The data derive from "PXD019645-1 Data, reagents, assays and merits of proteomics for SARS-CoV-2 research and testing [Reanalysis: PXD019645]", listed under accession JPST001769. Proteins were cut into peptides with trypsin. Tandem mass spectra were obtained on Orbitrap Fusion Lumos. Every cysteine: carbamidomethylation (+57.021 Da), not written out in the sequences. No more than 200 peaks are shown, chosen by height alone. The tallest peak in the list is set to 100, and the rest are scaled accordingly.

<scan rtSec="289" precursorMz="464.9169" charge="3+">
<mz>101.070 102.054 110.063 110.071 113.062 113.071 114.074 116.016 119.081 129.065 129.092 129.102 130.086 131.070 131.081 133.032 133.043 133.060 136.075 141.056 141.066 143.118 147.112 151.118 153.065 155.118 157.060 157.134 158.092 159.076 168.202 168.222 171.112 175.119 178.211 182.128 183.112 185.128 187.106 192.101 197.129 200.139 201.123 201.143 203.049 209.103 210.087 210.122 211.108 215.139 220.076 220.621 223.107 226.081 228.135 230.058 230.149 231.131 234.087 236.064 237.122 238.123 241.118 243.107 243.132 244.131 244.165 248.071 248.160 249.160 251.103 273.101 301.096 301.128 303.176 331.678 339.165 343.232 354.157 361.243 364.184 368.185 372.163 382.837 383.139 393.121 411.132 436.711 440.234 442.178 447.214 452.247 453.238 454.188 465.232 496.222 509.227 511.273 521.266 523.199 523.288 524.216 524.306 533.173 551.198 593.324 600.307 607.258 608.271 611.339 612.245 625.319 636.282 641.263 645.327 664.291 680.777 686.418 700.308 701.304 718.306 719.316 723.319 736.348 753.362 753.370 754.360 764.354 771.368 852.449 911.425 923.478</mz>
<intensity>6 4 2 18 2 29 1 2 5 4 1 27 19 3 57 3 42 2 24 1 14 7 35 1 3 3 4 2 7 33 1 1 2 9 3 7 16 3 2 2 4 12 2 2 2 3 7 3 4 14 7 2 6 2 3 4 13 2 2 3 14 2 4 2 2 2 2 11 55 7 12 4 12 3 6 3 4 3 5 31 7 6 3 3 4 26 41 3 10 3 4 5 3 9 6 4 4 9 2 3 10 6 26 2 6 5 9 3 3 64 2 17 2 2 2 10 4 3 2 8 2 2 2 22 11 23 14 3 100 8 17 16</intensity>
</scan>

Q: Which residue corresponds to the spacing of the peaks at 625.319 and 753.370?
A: Difference 128.051, in line with glutamine (Q) (residue mass 128.059).

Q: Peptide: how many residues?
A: Residues: 12.

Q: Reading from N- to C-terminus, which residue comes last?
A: Arginine, R.

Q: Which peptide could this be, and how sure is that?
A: QVEIAVQNAHQR
Probability: 0.99

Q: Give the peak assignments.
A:
* 175.119 = y1 +R
* 303.176 = y2 +Q
* 440.234 = y3 +H
* 220.621 = y3++
* 511.273 = y4 +A
* 625.319 = y5 +N
* 753.370 = y6 +Q
* 852.449 = y7 +V
* 923.478 = y8 +A
* 228.135 = b2 +QV
* 158.092 = y1-NH3
* 736.348 = y6-NH3
* 210.122 = b2-H2O
* 211.108 = b2-NH3
* 339.165 = b3-H2O
* 452.247 = b4-H2O
* 453.238 = b4-NH3
* 523.288 = b5-H2O
* 101.070 = a1
* 200.139 = a2
* 102.054 = imm E
* 110.071 = imm H
* 201.143 = a2 iso1

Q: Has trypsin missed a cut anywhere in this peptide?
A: Count: 0.

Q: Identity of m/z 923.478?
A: m/z 923.478 is assigned as y8, that is, the last 8 residues (AVQNAHQR), charge 1+.